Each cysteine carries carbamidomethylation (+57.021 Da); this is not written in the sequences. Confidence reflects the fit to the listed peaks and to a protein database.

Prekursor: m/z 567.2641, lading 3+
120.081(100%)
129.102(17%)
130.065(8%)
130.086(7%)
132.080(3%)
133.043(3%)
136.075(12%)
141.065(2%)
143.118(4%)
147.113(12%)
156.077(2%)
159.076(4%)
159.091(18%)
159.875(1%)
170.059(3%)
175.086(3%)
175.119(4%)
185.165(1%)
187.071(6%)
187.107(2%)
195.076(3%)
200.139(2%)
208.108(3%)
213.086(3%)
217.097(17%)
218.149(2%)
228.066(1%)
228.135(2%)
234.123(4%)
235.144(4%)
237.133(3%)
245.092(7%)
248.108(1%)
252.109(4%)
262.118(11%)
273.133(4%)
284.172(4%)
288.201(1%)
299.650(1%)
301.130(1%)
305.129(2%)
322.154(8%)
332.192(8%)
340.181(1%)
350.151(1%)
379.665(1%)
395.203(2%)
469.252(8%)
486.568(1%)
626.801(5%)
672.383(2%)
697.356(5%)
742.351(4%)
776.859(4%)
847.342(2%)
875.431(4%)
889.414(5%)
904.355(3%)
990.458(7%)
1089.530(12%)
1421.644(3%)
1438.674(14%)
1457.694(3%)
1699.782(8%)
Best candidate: FNWYVDGVEVHNAK, carrying a sodium ion in place of a proton (+21.982 Da) at an undetermined site
P(correct): 90%
Also possible: none close
Measured neutral mass: 1698.770 Da
Assignments:
120.081: immonium F
129.102: y1-H2O
130.086: y1-NH3
136.075: immonium Y
147.113: y1
159.091: immonium W
200.139: y2-H2O
218.149: y2
234.123: a2
237.133: internal-VH
245.092: b2-NH3
252.109: internal-HN
262.118: b2
273.133: internal-NW-CO
301.130: internal-NW
322.154: internal-WY-CO
332.192: y3
340.181: y6-H2O++
350.151: internal-WY
469.252: y4
626.801: y11++
697.356: y6
776.859: y13++
847.342: b6
904.355: b7
990.458: y9
1089.530: y10
1421.644: y12-NH3
1438.674: y12
1699.782: p

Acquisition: The material is from Homo sapiens. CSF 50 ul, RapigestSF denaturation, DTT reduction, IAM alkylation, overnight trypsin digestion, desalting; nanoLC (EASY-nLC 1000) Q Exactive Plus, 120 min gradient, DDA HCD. Protein digestion was performed with trypsin. Multiply charged fragments may be listed at their singly charged m/z, since the data were charge-deconvoluted.